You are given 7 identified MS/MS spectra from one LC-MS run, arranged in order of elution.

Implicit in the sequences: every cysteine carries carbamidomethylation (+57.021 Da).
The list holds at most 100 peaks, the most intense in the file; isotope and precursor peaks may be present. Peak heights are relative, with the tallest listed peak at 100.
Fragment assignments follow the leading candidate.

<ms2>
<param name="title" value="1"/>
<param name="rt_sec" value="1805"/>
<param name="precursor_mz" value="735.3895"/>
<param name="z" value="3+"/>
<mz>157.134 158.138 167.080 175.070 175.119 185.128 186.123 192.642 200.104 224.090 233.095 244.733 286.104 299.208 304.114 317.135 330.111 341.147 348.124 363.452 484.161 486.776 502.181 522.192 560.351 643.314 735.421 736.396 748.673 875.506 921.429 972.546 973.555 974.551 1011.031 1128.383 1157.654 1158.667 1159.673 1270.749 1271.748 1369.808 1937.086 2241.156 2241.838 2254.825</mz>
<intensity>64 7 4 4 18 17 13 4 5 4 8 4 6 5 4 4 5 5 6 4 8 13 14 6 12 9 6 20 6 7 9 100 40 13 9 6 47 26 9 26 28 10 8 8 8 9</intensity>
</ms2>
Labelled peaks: y1 +R = 175.12, y5 = 560.35, y9 = 972.55, y9++ = 486.78, y11 +GK = 1157.65, y12 +L = 1270.75, y13 +V = 1369.81, b2 +AI = 185.13, a2 = 157.13, SS internal = 175.07, GK internal = 186.12, TM internal = 233.10, ESS-H2O internal = 286.10, LGK internal = 299.21, ESS internal = 304.11, DTM-H2O internal = 330.11, DTM internal = 348.12, a2 13C = 158.14, y9 13C = 973.56, y9 13C2 = 974.55, y11 13C = 1158.67, y11 13C2 = 1159.67, y12 13C = 1271.75
Proposed peptide: AIESSDTMVLGKPSVESGIKR
ID confidence: highly likely, 90%
Formula: C93H162N26O33S
Matched intensity: 74%
Species: Madurella mycetomatis
Neutral mass: 2203.147 Da

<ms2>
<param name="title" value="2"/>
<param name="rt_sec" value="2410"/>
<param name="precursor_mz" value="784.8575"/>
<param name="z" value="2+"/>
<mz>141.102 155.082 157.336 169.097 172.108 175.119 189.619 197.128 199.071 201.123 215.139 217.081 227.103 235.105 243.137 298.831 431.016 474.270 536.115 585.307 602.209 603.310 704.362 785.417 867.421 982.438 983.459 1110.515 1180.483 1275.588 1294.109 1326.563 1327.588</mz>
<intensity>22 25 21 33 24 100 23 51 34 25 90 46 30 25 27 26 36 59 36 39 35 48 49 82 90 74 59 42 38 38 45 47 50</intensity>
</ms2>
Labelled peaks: y1 +R = 175.12, y4 +LAD = 474.27, y5 +E = 603.31, y6 +T = 704.36, y7 +Y = 867.42, y8 +D = 982.44, y9 +Q = 1110.52, y11 +SE = 1326.56, b2 +EL = 243.14, y5-H2O = 585.31, a2 = 215.14, SE-H2O internal = 199.07, LS internal = 201.12, SE internal = 217.08
Proposed peptide: ELSEQDYTELADR
ID confidence: almost certain, 99%
Formula: C65H101N17O28
Matched intensity: 52%
Species: Madurella mycetomatis
Neutral mass: 1567.700 Da

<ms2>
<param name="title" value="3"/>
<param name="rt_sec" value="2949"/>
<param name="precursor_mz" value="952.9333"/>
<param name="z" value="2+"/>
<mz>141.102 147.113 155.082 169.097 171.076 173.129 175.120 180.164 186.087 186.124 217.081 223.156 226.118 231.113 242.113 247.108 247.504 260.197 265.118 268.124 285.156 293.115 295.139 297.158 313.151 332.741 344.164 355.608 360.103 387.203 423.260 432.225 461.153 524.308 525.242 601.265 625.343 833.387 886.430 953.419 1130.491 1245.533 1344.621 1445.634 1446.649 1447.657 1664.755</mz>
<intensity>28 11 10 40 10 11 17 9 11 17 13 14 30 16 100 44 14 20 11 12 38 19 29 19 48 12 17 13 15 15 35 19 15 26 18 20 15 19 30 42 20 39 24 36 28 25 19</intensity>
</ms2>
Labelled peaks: y1 +K = 147.11, y2 +L = 260.20, y3 +Y = 423.26, y4 +T = 524.31, y7 +TCT = 886.43, y9 +ED = 1130.49, y10 +D = 1245.53, y12 +TV = 1445.63, b3 +SGP = 242.11, b4 +A = 313.15, b4-H2O = 295.14, a4 = 285.16, PA-CO internal = 141.10, GP internal = 155.08, PA internal = 169.10, DT internal = 217.08, GPA internal = 226.12, TY-H2O internal = 247.11, TY internal = 265.12, DED internal = 360.10, DEDT internal = 461.15, y12 13C = 1446.65, y12 13C2 = 1447.66
Proposed peptide: SGPAFTVDEDTCTTYLK
ID confidence: almost certain, 99%
Formula: C82H125N19O31S
Matched intensity: 63%
Species: Madurella mycetomatis
Neutral mass: 1903.852 Da

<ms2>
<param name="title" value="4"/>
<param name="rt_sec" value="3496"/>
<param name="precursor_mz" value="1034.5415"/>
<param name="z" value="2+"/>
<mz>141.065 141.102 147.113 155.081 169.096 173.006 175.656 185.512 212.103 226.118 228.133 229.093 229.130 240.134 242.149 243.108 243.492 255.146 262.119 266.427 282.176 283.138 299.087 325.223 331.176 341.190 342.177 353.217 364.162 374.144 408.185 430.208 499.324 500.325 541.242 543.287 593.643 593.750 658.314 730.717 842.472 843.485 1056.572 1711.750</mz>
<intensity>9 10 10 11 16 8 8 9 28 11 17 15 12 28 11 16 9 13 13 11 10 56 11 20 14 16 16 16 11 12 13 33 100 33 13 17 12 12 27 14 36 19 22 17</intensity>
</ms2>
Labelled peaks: y1 +K = 147.11, y5 = 499.32, y10 = 842.47, y12 +DV = 1056.57, b2 +LN = 228.13, b4 +GG = 342.18, NGG internal = 229.09, PAA internal = 240.13, GGQ internal = 243.11, GQP internal = 283.14, PAAI internal = 353.22, PANF internal = 430.21, PANFLD internal = 658.31, y5 13C = 500.33
Proposed peptide: LNGGQPANFLDVGGGATPAAIK
ID confidence: highly likely, 90%
Formula: C91H146N26O29
Matched intensity: 52%
Species: Madurella mycetomatis
Neutral mass: 2067.068 Da

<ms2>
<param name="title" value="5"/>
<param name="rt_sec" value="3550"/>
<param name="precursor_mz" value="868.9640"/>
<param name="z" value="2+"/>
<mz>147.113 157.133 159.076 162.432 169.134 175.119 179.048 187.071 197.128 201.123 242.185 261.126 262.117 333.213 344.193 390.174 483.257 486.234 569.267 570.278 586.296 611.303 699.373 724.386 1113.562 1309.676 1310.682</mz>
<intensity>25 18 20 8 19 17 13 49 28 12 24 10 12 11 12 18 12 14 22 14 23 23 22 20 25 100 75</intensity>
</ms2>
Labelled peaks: y1 +K = 147.11, y3 +SV = 333.21, y5 +YD = 611.30, y6 +L = 724.39, y9 +FNQ = 1113.56, y11 +PV = 1309.68, b2 +DA = 187.07, a2 = 159.08, PV-CO internal = 169.13, PV internal = 197.13, LK internal = 242.19, FN internal = 262.12, FNQ internal = 390.17, PVFNQ internal = 586.30, y11 13C = 1310.68
Proposed peptide: DALKPVFNQLYDSVK
ID confidence: almost certain, 99%
Formula: C80H125N19O24
Matched intensity: 73%
Species: Madurella mycetomatis
Neutral mass: 1735.913 Da

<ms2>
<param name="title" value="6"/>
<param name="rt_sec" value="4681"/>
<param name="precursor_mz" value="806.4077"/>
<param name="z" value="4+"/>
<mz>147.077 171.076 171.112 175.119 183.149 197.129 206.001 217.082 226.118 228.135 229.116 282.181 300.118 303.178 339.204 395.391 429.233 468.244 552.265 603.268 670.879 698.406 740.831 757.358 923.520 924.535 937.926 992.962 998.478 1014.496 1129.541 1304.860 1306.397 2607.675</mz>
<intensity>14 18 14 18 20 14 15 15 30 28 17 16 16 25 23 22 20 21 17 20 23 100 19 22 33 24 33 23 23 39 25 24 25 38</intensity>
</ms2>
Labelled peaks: y1 +R = 175.12, y2 +Q = 303.18, y5 +YQY = 757.36, y7 +KE = 1014.50, y8 +D = 1129.54, b6 = 698.41, b8 +PQ = 923.52, LPQ internal = 339.20, PQLE internal = 468.24
Proposed peptide: KVDELLPQLEALSTEVQEADKEYQYQR
ID confidence: highly likely, 90%
Formula: C141H224N36O50
Matched intensity: 37%
Species: Madurella mycetomatis
Neutral mass: 3221.602 Da

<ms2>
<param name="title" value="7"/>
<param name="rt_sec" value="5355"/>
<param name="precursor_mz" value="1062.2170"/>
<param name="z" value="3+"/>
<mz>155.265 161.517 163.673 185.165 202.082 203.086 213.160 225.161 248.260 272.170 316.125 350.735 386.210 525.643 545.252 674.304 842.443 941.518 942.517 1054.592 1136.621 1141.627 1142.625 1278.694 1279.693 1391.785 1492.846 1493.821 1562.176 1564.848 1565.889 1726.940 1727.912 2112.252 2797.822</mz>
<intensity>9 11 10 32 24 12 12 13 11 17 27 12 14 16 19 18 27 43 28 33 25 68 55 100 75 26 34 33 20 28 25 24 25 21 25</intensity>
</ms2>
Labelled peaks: y2 +PR = 272.17, y3 +N = 386.21, y7 = 842.44, y8 +V = 941.52, y9 +I = 1054.59, y10 +S = 1141.63, y11 +H = 1278.69, y12 +I = 1391.79, y13 +T = 1492.85, y15 +YA = 1726.94, b2 +LV = 213.16, a2 = 185.17, SN internal = 202.08, SNN internal = 316.13, y8 13C = 942.52, y10 13C = 1142.63, y11 13C = 1279.69
Proposed peptide: LVSNNWSISQESLYATIHSIVTNQINPR
ID confidence: highly likely, 90%
Formula: C140H222N40O45
Matched intensity: 66%
Species: Madurella mycetomatis
Neutral mass: 3183.629 Da

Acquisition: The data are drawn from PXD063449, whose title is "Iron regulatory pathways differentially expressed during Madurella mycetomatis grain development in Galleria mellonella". The sample was obtained from Madurella mycetomatis. Sample details: strain: MM55; material: mycelia; treatment: iron limitation; time: 7 days; medium: iron-deplete yeast nitrogen base with glucose and glutamine, pH 6.5; extract: SDS lysate, FASP tryptic digest. Digestion was done with trypsin. The peptide ions were fragmented by HCD; the mass spectrometer was Q Exactive.